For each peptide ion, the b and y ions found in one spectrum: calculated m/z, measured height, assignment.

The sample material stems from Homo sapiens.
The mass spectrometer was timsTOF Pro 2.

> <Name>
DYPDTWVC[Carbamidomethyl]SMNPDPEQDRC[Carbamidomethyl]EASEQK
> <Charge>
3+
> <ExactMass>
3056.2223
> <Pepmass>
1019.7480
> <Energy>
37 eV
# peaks
592.225; 81 [b5+]
738.823; 56 [y12++]
778.304; 79 [b6+]
844.863; 51 [y14++]
877.373; 46 [b7+]
1037.403; 95 [b8+]
1090.936; 74 [y18++]
1124.435; 73 [b9+]
1140.470; 100 [y19++]
1183.959; 46 [b19++]
1233.510; 35 [y20++]
1255.476; 54 [b10+]
1369.519; 25 [b11+]
//

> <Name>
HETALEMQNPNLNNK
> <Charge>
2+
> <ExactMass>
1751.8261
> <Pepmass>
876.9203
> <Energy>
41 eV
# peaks
261.156; 40 [y2+]
267.109; 61 [b2+]
368.156; 51 [b3+]
375.199; 56 [y3+]
488.283; 40 [y4+]
552.278; 46 [b5+]
681.320; 43 [b6+]
699.378; 34 [y6+]
812.361; 88 [b7+]
813.421; 36 [y7+]
940.419; 41 [b8+]
941.480; 27 [y8+]
1054.462; 100 [b9+]
1072.520; 22 [y9+]
1201.563; 11 [y10+]
1385.684; 26 [y12+]
//

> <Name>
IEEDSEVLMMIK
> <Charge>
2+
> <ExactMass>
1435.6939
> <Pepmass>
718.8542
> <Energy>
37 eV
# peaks
391.237; 12 [y3+]
522.278; 47 [y4+]
574.235; 24 [b5+]
635.362; 87 [y5+]
734.430; 51 [y6+]
802.346; 30 [b7+]
863.473; 100 [y7+]
950.505; 44 [y8+]
1065.532; 34 [y9+]
1194.574; 39 [y10+]
//

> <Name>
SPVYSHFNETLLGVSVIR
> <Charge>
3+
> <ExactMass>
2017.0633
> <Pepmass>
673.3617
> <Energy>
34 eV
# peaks
387.271; 31 [y3+]
409.695; 37 [b7++]
447.224; 4 [b4+]
474.303; 52 [y4+]
531.238; 54 [b9++]
534.256; 20 [b5+]
573.372; 31 [y5+]
581.762; 27 [b10++]
630.393; 89 [y6+]
638.304; 22 [b11++]
671.315; 24 [b6+]
694.846; 32 [b12++]
723.357; 27 [b13++]
742.915; 24 [y13++]
743.477; 100 [y7+]
772.891; 16 [b14++]
786.431; 27 [y14++]
818.383; 12 [b7+]
856.561; 12 [y8+]
867.962; 22 [y15++]
917.497; 24 [y16++]
932.426; 2 [b8+]
957.609; 25 [y9+]
1061.469; 7 [b9+]
1162.516; 9 [b10+]
1200.695; 4 [y11+]
1275.600; 14 [b11+]
1445.706; 14 [b13+]
//

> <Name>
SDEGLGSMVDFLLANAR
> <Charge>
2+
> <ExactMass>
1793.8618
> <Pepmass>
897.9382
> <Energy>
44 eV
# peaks
332.109; 100 [b3+]
389.130; 77 [b4+]
431.236; 56 [y4+]
502.214; 64 [b5+]
544.320; 59 [y5+]
657.404; 54 [y6+]
777.308; 81 [b8+]
804.473; 30 [y7+]
876.377; 97 [b9+]
919.500; 100 [y8+]
991.404; 59 [b10+]
1018.568; 49 [y9+]
1149.609; 79 [y10+]
1236.641; 30 [y11+]
1293.662; 77 [y12+]
//

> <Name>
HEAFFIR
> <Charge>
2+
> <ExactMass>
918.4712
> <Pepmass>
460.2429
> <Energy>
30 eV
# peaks
267.109; 30 [b2+]
338.146; 25 [b3+]
435.271; 46 [y3+]
485.214; 50 [b4+]
582.340; 42 [y4+]
632.283; 32 [b5+]
653.377; 79 [y5+]
782.420; 100 [y6+]
//

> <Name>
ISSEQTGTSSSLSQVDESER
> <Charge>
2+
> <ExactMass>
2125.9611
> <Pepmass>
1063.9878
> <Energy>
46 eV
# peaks
391.194; 89 [y3+]
545.257; 86 [b5+]
635.263; 100 [y5+]
646.304; 57 [b6+]
734.332; 54 [y6+]
1062.506; 7 [y9+]
1065.469; 71 [b11+]
1149.538; 52 [y10+]
1178.554; 67 [b12+]
1236.570; 47 [y11+]
1323.602; 75 [y12+]
1424.650; 48 [y13+]
//

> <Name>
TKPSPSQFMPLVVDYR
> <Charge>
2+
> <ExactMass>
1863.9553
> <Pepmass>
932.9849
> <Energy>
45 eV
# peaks
338.182; 100 [y2+]
414.235; 29 [b4+]
453.209; 27 [y3+]
552.278; 44 [y4+]
598.320; 32 [b6+]
651.346; 19 [y5+]
726.378; 50 [b7+]
764.430; 15 [y6+]
861.483; 90 [y7+]
873.446; 34 [b8+]
992.523; 21 [y8+]
1004.487; 21 [b9+]
1139.592; 18 [y9+]
1267.650; 14 [y10+]
1354.682; 22 [y11+]
1451.735; 15 [y12+]
1527.788; 24 [b14+]
1538.767; 23 [y13+]
1635.820; 8 [y14+]
//